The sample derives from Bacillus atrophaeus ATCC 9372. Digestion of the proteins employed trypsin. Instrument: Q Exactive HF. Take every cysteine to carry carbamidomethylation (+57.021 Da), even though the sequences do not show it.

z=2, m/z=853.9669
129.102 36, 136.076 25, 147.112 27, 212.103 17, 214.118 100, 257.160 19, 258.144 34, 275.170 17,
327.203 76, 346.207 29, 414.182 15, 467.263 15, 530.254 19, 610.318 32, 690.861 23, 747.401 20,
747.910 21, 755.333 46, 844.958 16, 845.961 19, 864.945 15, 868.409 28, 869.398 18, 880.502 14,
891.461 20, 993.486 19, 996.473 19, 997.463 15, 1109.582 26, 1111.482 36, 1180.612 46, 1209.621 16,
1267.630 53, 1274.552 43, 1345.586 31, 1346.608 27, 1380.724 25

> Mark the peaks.
147.112 y1 +K, 275.170 y2 +Q, 346.207 y3 +A, 610.318 y5 +TY, 1109.582 y9, 1180.612 y10 +A, 1267.630 y11 +S, 1380.724 y12 +L, 690.861 y12^2, 747.401 y13^2 +L, 214.118 b2 +VN, 327.203 b3 +L, 129.102 y1-18, 257.160 y2-18, 258.144 y2-17, 844.958 prec-18^2, 136.076 immonium Y, 747.910 y13^2 M+1

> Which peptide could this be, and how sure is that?
VNLLSAKEEITYAQK
Estimated confidence: 0.99

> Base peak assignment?
The annotation at m/z 214.118 is b2, which stands for the first 2 residues (VN), charge 1+.